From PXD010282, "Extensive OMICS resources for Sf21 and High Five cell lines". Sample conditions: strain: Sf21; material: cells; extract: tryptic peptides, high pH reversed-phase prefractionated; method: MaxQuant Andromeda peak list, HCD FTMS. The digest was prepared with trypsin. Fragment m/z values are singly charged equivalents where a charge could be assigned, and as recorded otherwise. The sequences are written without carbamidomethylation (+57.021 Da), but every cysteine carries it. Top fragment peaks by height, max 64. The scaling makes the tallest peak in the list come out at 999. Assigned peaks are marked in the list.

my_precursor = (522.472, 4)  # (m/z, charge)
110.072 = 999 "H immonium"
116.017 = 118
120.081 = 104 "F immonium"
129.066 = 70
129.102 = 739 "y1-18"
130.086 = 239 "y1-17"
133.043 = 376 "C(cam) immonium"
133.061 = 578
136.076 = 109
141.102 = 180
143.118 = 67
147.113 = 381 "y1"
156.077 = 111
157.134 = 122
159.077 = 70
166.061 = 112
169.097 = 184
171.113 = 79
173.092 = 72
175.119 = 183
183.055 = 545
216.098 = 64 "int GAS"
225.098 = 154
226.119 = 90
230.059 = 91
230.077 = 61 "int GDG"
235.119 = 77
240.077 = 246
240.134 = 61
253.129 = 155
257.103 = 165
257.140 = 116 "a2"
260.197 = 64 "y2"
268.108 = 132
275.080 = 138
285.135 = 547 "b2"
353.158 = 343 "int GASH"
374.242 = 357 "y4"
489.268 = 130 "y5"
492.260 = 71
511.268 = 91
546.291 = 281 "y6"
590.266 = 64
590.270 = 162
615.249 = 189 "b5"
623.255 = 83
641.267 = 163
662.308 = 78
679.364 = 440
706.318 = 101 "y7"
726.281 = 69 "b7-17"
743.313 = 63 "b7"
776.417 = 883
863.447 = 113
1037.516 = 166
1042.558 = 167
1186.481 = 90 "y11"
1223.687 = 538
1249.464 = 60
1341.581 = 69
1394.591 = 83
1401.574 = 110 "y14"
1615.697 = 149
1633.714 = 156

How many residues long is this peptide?
Peptide length = 20 residues.

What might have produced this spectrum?
FHSENAGASHDNNCGDGGLK - very high

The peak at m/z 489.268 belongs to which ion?
The peak at m/z 489.268 belongs to y5, i.e. the last 5 residues (DGGLK), charge 1+.

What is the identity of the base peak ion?
m/z: 110.072 | Ion: H immonium | Description: the immonium ion of histidine

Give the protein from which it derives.
SFRICE_000617 (SFRICE_000617, A0A2H1V105, Spodoptera frugiperda), residues 414 to 433 (not unique: other genes encoding it, 1).